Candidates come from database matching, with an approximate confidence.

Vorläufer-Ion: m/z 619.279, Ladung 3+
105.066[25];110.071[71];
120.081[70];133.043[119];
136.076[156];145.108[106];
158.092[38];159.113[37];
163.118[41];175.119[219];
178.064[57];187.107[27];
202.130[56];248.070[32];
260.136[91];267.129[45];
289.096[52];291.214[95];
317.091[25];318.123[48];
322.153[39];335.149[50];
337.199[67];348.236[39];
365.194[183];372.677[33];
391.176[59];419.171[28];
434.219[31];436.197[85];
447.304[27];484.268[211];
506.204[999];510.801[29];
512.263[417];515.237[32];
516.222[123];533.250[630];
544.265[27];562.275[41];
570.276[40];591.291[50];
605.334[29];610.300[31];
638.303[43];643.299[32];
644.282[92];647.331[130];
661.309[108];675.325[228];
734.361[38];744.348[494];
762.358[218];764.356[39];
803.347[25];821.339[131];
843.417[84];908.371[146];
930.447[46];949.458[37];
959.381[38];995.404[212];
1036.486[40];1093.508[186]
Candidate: [iTRAQ4plex]-GYFYSVSSC[Carbamidomethyl]QPTC[Carbamidomethyl]R
Reliability: 99%
Lower-ranked matches: none
Modified residues: an iTRAQ 4-plex tag on the N-terminus, carbamidomethylation on C9 and carbamidomethylation on C13; Explained intensity: 68%; Cleavages seen: 13 of 13
What each peak is:
105.066[25] "?";110.071[71] "?";
120.081[70] "Imm-F";133.043[119] "Imm-C(cam)";
136.076[156] "Imm-Y";145.108[106] "intact tag";
158.092[38] "y1-NH3+";159.113[37] "int. SV-CO";
163.118[41] "?";175.119[219] "y1+";
178.064[57] "?";187.107[27] "int. SV";
202.130[56] "b1+";248.070[32] "int. SC[Carbamidomethyl]";
260.136[91] "?";267.129[45] "y4++";
289.096[52] "int. C[Carbamidomethyl]Q";291.214[95] "?";
317.091[25] "?";318.123[48] "y2-NH3+";
322.153[39] "y5-H2O++";335.149[50] "y2+";
337.199[67] "a2+";348.236[39] "?";
365.194[183] "b2+";372.677[33] "?";
391.176[59] "?";419.171[28] "y3-NH3+";
434.219[31] "?";436.197[85] "y3+";
447.304[27] "?";484.268[211] "a3+";
506.204[999] "?";510.801[29] "?";
512.263[417] "b3+";515.237[32] "y4-H2O+";
516.222[123] "y4-NH3+";533.250[630] "y4+";
544.265[27] "?";562.275[41] "?";
570.276[40] "?";591.291[50] "?";
605.334[29] "?";610.300[31] "?";
638.303[43] "?";643.299[32] "y5-H2O+";
644.282[92] "y5-NH3+";647.331[130] "a4+";
661.309[108] "y5+";675.325[228] "b4+";
734.361[38] "a5+";744.348[494] "b5-H2O+";
762.358[218] "b5+";764.356[39] "?";
803.347[25] "?";821.339[131] "y6+";
843.417[84] "b6-H2O+";908.371[146] "y7+";
930.447[46] "b7-H2O+";949.458[37] "?";
959.381[38] "?";995.404[212] "y8+";
1036.486[40] "?";1093.508[186] "?"

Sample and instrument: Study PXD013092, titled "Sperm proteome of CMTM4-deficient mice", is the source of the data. The sample originates from Mus musculus. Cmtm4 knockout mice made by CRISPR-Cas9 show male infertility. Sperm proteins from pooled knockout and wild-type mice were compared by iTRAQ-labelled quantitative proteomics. Sample conditions: material: sperm; itraq mix: Cmtm4 knockout and wild type. Proteins were digested with trypsin. Data acquired on Q Exactive.